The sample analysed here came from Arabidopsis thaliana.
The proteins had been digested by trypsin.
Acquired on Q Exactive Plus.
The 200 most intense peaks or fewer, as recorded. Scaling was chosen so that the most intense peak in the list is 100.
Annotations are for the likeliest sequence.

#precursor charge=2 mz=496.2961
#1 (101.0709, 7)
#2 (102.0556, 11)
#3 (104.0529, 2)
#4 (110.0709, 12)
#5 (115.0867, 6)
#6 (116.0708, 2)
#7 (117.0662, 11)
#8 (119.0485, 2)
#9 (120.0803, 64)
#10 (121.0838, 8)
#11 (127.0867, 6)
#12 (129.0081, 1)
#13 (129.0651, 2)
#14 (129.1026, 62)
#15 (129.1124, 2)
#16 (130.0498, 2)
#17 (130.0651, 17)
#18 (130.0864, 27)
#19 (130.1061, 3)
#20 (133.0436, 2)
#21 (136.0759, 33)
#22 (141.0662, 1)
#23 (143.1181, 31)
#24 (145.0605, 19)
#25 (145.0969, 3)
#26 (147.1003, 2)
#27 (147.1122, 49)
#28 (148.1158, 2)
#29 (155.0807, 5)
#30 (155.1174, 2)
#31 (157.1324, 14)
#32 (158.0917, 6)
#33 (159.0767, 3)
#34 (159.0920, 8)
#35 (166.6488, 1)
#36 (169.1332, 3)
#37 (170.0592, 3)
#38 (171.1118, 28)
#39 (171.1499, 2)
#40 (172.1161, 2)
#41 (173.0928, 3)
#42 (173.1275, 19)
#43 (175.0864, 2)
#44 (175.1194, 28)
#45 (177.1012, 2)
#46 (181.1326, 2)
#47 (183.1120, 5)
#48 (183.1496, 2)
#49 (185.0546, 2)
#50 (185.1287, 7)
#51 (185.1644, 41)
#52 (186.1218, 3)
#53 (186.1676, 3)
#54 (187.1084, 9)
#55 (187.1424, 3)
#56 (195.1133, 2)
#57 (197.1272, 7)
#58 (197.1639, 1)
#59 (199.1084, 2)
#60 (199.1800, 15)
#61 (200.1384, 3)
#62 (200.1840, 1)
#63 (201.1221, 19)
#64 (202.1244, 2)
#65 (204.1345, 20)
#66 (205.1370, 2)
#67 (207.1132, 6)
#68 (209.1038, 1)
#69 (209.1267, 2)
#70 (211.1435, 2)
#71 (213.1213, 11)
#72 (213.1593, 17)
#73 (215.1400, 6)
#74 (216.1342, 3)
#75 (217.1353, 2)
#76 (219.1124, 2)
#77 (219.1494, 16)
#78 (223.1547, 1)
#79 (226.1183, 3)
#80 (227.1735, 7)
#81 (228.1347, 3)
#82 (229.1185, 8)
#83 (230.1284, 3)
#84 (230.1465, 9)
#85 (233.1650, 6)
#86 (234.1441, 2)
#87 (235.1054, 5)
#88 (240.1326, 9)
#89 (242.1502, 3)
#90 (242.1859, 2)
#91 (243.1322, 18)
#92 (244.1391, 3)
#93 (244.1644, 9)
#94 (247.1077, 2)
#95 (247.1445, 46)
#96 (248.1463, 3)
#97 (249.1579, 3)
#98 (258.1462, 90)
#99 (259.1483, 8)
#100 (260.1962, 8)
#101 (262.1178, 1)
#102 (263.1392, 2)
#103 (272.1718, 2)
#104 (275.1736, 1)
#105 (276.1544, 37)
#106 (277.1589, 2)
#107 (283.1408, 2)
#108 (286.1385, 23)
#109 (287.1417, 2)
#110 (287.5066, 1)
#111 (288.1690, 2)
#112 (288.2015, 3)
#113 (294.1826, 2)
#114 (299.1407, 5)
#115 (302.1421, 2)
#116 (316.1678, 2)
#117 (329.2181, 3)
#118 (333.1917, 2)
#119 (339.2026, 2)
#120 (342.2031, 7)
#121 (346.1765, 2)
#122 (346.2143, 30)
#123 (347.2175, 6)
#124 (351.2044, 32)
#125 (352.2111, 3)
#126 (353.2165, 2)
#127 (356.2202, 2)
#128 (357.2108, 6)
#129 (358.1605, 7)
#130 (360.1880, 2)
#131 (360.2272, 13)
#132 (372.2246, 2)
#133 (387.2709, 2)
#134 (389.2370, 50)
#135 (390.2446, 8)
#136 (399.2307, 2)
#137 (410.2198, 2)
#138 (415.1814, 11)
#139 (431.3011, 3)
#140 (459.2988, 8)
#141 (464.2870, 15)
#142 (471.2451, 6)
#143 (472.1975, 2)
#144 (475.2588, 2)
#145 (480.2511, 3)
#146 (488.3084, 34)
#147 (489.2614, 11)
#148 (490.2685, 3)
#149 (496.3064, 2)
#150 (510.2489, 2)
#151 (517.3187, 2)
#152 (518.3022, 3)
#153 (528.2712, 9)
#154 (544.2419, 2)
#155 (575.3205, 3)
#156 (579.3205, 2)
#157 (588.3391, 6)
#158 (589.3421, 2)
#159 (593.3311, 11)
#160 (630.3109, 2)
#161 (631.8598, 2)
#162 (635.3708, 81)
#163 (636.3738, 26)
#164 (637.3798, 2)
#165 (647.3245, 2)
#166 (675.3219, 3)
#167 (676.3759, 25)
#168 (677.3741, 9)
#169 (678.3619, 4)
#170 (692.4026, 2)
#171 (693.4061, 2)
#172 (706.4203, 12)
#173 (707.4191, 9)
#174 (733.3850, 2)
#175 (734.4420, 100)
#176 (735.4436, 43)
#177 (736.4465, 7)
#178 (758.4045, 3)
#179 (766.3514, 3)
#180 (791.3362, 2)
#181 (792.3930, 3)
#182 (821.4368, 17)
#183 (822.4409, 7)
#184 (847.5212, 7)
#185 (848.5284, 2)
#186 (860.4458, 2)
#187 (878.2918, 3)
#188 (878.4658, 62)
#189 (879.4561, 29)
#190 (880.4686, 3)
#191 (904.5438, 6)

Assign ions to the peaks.
147.11 (y_1+), 276.15 (y_2+), 389.24 (y_3+), 488.31 (y_4+), 635.37 (y_5+), 734.44 (y_6+), 847.52 (y_7+), 904.54 (y_8+), 145.06 (b_2+), 258.15 (b_3+), 357.21 (b_4+), 129.10 (y_1-H2O+), 130.09 (y_1-NH3+), 240.13 (b_3-H2O+), 339.20 (b_4-H2O+), 117.07 (a_2+), 230.15 (a_3+), 329.22 (a_4+), 342.20 (int. VLE), 360.23 (int. IVF), 102.06 (imm(E)), 120.08 (imm(F)), 121.08 (imm(F) isotope), 148.12 (y_1+ isotope), 259.15 (b_3+ isotope), 277.16 (y_2+ isotope), 636.37 (y_5+ isotope), 637.38 (y_5+ 2nd isotope), 735.44 (y_6+ isotope), 736.45 (y_6+ 2nd isotope), 848.53 (y_7+ isotope)

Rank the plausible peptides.
SGIVFVLEK
Match probability: 99%

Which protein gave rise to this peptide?
At3g57000 (F24I3.80, Q9M1J8), residues 89 to 97 (not unique: other genes encoding it, 3).

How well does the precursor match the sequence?
Taking 496.2948 as the calculated m/z, the error equals +2.7 ppm.

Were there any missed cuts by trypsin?
No.

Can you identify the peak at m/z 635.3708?
m/z 635.3708: y_5+, the last 5 residues (FVLEK), charge 1+.